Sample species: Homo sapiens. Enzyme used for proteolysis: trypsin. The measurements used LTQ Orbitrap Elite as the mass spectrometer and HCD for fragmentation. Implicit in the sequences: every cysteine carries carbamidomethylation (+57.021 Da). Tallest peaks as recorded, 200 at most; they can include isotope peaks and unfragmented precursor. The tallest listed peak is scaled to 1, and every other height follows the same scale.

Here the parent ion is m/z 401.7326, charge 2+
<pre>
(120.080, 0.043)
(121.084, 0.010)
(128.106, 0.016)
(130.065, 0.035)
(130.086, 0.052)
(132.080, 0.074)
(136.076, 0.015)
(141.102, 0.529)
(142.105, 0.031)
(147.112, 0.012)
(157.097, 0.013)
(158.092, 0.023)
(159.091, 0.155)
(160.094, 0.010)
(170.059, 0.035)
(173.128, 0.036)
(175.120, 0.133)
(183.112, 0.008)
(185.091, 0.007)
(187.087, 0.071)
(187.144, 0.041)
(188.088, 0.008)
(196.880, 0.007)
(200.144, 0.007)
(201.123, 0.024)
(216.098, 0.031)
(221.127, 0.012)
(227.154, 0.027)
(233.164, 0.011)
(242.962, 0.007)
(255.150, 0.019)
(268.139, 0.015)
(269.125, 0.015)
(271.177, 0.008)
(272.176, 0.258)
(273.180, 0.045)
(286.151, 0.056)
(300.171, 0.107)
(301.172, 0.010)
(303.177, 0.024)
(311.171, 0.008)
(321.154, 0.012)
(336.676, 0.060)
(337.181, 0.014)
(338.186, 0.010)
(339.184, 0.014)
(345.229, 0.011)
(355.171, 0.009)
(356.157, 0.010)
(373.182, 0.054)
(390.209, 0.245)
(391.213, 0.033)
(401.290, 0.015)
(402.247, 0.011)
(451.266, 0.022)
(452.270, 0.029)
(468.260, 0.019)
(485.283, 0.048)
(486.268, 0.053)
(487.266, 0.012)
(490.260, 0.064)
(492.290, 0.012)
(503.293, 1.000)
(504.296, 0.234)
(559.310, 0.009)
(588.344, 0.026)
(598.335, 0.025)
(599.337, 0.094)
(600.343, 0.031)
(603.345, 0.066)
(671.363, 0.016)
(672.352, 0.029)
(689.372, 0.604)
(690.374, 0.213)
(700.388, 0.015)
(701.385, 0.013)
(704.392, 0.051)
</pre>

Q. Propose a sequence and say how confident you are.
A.
* LWLSGAR	high

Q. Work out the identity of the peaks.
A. 158.09 is y(1)-NH3, 159.09 is immonium W, 160.09 is immonium W M+1, 173.13 is internal LS-CO, 175.12 is y(1), 183.11 is internal LS-H2O, 201.12 is internal LS, 216.10 is internal SGA, 272.18 is a(2), 273.18 is a(2) M+1, 286.15 is y(3)-NH3, 300.17 is b(2), 301.17 is b(2) M+1, 303.18 is y(3), 336.68 is y(6)-NH3++, 337.18 is y(6)-NH3++ M+1, 373.18 is y(4)-NH3, 390.21 is y(4), 391.21 is y(4) M+1, 485.28 is y(5)-H2O, 486.27 is y(5)-NH3, 503.29 is y(5), 504.30 is y(5) M+1, 671.36 is y(6)-H2O, 672.35 is y(6)-NH3, 689.37 is y(6), 690.37 is y(6) M+1

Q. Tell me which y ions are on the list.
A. y1, y3, y4, y5 and y6.

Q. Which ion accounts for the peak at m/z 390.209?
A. The peak at m/z 390.209 is y(4): the last 4 residues (SGAR), charge 1+.